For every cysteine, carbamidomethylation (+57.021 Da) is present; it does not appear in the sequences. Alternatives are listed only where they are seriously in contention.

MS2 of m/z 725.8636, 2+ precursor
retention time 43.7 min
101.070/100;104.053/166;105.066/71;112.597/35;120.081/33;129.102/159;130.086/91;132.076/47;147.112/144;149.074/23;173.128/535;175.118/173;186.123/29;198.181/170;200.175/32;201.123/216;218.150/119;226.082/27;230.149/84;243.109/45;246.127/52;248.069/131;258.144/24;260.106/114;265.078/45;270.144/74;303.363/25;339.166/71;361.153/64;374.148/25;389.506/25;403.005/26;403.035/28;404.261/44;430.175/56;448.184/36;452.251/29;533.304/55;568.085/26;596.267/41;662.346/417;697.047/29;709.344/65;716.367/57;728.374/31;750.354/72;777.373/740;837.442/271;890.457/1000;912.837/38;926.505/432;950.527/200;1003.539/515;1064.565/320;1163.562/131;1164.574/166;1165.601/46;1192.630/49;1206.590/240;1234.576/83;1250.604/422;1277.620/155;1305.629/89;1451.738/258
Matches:
1) SLSCLIDEETKR: 99%
Monoisotopic mass: 1449.7133 Da; Precursor error: -0.5 ppm; Matched intensity: 53%; Bonds covered: 9 of 11; Protein match: serine--tRNA ligase (G4VIZ9); Location: 107-118; Measured neutral mass: 1449.713 Da
Peak labels: a2 at 173.128, y1 at 175.118, b2 at 201.123, int. TK at 230.149, int. SC at 248.069, b3-18 at 270.144, int. LSC at 361.153, y3 at 404.261, b4-18 at 430.175, b4 at 448.184, y4 at 533.304, y5 at 662.346, y6 at 777.373, y7 at 890.457, y8 at 1003.539, y9 at 1163.562, y9 M+1 at 1164.574, y10 at 1250.604

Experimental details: Species: Schistosoma mansoni. Experimental condition: material: esophageal fragment of adult worm; time: adult, 45 days after mouse infection. For digestion, trypsin was used. Spectrometer: Q Exactive HF.